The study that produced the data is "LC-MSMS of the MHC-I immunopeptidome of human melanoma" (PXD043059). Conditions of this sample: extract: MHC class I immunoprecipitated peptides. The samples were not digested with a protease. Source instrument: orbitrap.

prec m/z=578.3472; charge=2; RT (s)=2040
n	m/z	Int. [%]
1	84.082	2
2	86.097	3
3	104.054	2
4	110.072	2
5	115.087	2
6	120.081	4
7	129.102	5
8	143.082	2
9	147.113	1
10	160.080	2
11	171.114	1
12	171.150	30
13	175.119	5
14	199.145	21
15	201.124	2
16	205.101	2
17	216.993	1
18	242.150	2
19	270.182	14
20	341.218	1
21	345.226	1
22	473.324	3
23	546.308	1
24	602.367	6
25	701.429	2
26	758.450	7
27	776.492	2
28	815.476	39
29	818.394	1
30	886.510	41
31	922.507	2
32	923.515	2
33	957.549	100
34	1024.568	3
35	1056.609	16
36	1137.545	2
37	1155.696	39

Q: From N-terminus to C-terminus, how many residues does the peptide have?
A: Peptide length = 12 residues.

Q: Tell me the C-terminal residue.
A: Arginine, symbol R.

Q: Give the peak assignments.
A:
immonium K-NH3	84.082
internal AA-CO	115.087
internal AA	143.082
internal VA	171.114
a2	171.150
y1	175.119
b2	199.145
internal VAA	242.150
b3	270.182
b4	341.218
y3	345.226
y4	473.324
y5	602.367
y6	701.429
y7	758.450
y8	815.476
y9	886.510
y10	957.549
y11	1056.609

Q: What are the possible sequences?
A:
1) VVAAGGVEKAVR: 99%

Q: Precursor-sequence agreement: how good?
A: Error +2.3 ppm vs. calculated m/z 578.3459.

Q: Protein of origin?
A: Nicotinate-nucleotide pyrophosphorylase [carboxylating] (QPRT, Q15274), residues 175 to 186.

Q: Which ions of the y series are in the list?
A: y1, y3, y4, y5, y6, y7, y8, y9, y10 and y11.

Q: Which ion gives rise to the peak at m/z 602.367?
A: At m/z 602.367 the ion is y5, which denotes the last 5 residues (EKAVR), charge 1+.